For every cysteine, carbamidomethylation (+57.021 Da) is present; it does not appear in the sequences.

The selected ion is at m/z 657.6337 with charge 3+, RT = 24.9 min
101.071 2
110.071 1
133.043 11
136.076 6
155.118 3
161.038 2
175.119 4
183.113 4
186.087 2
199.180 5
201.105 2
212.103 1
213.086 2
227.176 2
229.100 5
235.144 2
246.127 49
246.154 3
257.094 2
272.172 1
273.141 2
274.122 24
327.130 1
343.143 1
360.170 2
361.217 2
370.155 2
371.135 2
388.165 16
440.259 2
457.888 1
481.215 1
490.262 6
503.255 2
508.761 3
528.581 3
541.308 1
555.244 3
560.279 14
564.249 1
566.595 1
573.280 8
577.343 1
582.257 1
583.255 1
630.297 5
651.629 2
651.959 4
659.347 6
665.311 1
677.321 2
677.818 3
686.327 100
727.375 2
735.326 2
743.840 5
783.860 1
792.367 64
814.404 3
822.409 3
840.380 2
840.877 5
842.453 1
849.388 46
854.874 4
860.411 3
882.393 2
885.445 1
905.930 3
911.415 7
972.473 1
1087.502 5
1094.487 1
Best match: CLNPDPEERPSADEVSR
Match probability: 99%
Mods: only the fixed ones | Molecular formula: C79H127N25O32S | Intensity explained: 76% | Measured neutral mass: 1969.879 Da | Order not fixed by the main ion series: P6-E7, P10-D13, V15-S16
Interpreted peaks:
y12 2+: 686.327
y14 2+: 792.367
a2: 246.127
y15 2+: 849.388
b2: 274.122
b3: 388.165
a1: 133.043
y10 2+: 573.280
y4: 490.262
y15-NH3 2+: 840.877
y13 2+: 743.840
precursor-NH3 3+: 651.959
y1: 175.119
y9 2+: 508.761
y14 3+: 528.581
y8: 860.411
y16 2+: 905.930
y12-NH3 2+: 677.818
y12-H2O 2+: 677.321
precursor-H2O 3+: 651.629
b3-NH3: 371.135
b3-H2O: 370.155
y13-NH3 2+: 735.326
y3: 361.217
y15-H2O 2+: 840.380
a3: 360.170
int(PD): 213.086
int(NP): 212.103
y14-NH3 2+: 783.860
y15 3+: 566.595
int(NPD): 327.130

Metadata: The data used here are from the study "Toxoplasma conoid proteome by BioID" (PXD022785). Derived from Toxoplasma gondii RH. Conditions of this sample: strain: RH Δku80 TATi; material: tachyzoites; treatment: biotin; dose: 150 µM; time: 24 h; medium: ED1 medium in human foreskin fibroblasts; extract: streptavidin pulldown. Peptides were generated by digestion with trypsin. The instrument used was Q Exactive.